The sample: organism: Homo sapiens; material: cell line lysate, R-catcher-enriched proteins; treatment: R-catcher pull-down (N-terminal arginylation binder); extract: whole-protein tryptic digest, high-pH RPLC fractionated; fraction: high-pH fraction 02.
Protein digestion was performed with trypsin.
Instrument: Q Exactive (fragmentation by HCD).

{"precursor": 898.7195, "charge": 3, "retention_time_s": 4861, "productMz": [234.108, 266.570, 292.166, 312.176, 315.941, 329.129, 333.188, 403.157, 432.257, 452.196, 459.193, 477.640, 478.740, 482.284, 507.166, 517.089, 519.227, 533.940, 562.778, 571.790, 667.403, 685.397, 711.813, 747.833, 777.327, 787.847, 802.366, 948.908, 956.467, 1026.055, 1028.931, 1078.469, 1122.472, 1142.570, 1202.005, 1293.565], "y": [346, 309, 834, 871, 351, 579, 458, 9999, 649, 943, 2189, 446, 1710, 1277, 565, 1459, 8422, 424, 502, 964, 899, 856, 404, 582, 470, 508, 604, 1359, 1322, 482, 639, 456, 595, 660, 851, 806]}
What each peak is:
* 312.176 = y2
* 482.284 = y4
* 667.403 = y6
* 956.467 = y8
* 478.740 = y8 2+
* 1142.570 = y10
* 571.790 = y10 2+
* 1293.565 = y11
* 948.908 = y16 2+
* 1028.931 = y17 2+
* 1078.469 = y18 2+
* 1202.005 = y20 2+
* 292.166 = b2
* 452.196 = b3
* 562.778 = y10-H2O 2+
* 507.166 = int. C[Carbamidomethyl]SVC[Carbamidomethyl]
Sequence: YKC[Carbamidomethyl]SVC[Carbamidomethyl]PDYDLC[Trioxidation]SVC[Carbamidomethyl]EGKGLHR 90%
Modified residues: carbamidomethylation on C3, carbamidomethylation on C6, trioxidation on C12 and carbamidomethylation on C15
Calculated monoisotopic mass: 2693.1342 Da
Bond coverage: 11 of 21